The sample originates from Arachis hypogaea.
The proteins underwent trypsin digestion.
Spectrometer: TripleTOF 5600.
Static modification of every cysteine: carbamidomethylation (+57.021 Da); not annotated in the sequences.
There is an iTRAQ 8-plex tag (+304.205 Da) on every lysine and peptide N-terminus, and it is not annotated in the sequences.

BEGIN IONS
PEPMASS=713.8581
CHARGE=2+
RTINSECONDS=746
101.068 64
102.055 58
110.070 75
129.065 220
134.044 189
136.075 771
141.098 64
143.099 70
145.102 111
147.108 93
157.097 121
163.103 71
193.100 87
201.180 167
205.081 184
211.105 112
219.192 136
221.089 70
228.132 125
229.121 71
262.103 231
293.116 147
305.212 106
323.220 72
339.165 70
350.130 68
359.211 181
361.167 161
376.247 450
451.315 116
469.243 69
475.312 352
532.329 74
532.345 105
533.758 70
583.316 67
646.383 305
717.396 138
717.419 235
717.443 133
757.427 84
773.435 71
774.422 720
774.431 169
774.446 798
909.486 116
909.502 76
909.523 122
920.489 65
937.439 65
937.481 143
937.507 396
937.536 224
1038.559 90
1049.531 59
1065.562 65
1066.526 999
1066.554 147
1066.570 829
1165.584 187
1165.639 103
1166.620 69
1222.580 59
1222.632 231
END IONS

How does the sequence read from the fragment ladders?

Given a precursor m/z of 713.8581 and a charge of 2+, the neutral mass equals 1425.702 Da.

y ladder from the C-terminus, baseline water + proton = 19.018:
y1 134.044: +115.026 = D
y2 205.081: +71.037 = A
y3 262.103: +57.022 = G
y4 361.167: +99.064 = V
Remaining mass between the last y ion and MH+: 1065.54 = an unassigned stretch

The b ladder begins at 1.007 (a proton) and is read from the N-terminus:
b1 376.247: +375.240 = A with the terminal +304.21
b2 475.312: +99.065 = V
b3 532.345: +57.033 = G
b4 646.383: +114.038 = N
b5 717.419: +71.036 = A
b6 774.446: +57.027 = G
b7 937.507: +163.061 = Y
b8 1066.554: +129.047 = E
b10 1222.632: +156.078 = a gap that could be G + V
The whole peptide (MH+ - H2O) lies 186.07 above the last b ion, matching a gap that could be W, or A + D, or E + G

Peptide match AVGNAGYEVGAD; calc. mass 1425.704 Da.

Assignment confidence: 99%
Assignments: 134.044 = y1, 205.081 = y2, 262.103 = y3, 361.167 = y4, 376.247 = b1, 475.312 = b2, 532.345 = b3, 646.383 = b4, 717.419 = b5, 774.446 = b6, 937.507 = b7, 1066.554 = b8, 1222.632 = b10, 757.427 = b6-NH3, 920.489 = b7-NH3, 1049.531 = b8-NH3, 909.502 = a7, 129.065 = int AG, 157.097 = int VG, 221.089 = int GY, 228.132 = int VGA, 102.055 = immonium E, 136.075 = immonium Y, 305.212 = intact tag